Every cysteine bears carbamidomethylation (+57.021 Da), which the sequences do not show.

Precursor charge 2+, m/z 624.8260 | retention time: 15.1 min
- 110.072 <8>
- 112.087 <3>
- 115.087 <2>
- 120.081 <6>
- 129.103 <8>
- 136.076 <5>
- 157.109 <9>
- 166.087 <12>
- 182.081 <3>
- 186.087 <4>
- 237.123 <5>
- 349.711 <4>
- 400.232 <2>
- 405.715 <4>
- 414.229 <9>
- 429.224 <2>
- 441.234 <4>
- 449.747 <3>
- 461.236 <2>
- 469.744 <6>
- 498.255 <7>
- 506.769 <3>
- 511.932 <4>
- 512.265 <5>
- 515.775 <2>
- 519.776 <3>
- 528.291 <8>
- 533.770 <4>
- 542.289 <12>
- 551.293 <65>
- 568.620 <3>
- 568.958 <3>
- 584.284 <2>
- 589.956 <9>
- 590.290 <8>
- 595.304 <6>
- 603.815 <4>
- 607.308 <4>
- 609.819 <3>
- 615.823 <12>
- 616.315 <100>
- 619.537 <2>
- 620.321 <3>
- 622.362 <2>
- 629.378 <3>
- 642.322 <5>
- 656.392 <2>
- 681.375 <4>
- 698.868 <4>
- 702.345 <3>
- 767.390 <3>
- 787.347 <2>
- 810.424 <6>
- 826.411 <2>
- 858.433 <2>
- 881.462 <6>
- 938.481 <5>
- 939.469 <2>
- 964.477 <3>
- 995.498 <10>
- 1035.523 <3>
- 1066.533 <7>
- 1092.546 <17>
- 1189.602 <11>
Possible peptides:
* RGAGSIREAGGAF	0.99
Elemental formula: C52H85N19O17; Error: +0.3 ppm; Matched intensity: 55%; Backbone bonds with an ion: 9 of 12; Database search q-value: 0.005; Organism: Homo sapiens; Observed mass: 1247.637 Da
Annotation: {"166.087": "y1", "237.123": "y2", "964.477": "y10", "1035.523": "y11", "1092.546": "y12", "429.224": "b5", "349.711": "b7^2+", "414.229": "b8^2+", "449.747": "b9^2+", "506.769": "b11^2+", "542.289": "b12^2+", "681.375": "b7-NH3", "810.424": "b8-NH3", "405.715": "b8-NH3^2+", "881.462": "b9-NH3", "441.234": "b9-NH3^2+", "938.481": "b10-NH3", "469.744": "b10-NH3^2+", "995.498": "b11-NH3", "498.255": "b11-NH3^2+", "1066.533": "b12-NH3", "533.770": "b12-NH3^2+", "615.823": "precursor-H2O^2+", "616.315": "precursor-NH3^2+", "186.087": "int GAG", "112.087": "Imm-R-NH3", "120.081": "Imm-F"}

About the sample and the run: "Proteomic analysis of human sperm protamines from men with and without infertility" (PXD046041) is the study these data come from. Source species: Homo sapiens. The protease here was chymotrypsin. MS instrument: Orbitrap Fusion Lumos.